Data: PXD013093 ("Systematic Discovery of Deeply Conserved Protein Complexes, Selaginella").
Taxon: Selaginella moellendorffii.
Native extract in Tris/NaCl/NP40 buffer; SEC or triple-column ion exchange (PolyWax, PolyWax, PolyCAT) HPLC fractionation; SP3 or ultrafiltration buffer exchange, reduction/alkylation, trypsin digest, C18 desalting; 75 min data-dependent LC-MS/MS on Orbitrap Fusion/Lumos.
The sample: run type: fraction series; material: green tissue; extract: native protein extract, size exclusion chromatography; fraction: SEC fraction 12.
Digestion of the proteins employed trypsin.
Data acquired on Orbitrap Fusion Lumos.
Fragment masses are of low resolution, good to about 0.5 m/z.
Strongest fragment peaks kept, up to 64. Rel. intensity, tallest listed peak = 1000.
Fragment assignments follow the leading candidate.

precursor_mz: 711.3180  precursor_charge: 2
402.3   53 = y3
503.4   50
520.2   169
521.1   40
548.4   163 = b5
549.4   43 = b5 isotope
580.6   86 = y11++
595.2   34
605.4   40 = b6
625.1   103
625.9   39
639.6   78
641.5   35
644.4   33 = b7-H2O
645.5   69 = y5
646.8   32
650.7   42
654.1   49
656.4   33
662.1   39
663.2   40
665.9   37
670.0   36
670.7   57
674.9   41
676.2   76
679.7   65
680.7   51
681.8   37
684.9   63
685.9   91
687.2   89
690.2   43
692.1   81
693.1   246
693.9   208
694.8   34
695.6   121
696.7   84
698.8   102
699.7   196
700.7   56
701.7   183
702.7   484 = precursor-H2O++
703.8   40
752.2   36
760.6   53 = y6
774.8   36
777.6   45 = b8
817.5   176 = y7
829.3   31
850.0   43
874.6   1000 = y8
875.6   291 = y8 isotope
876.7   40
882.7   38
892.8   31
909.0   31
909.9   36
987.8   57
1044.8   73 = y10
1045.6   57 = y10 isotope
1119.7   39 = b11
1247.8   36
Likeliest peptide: FDDGIGGDNEVQR (very high)
Formula: C58H88N18O24; Precursor error: -0.3 ppm; Explained intensity: 46%; Measured neutral mass: 1420.621 Da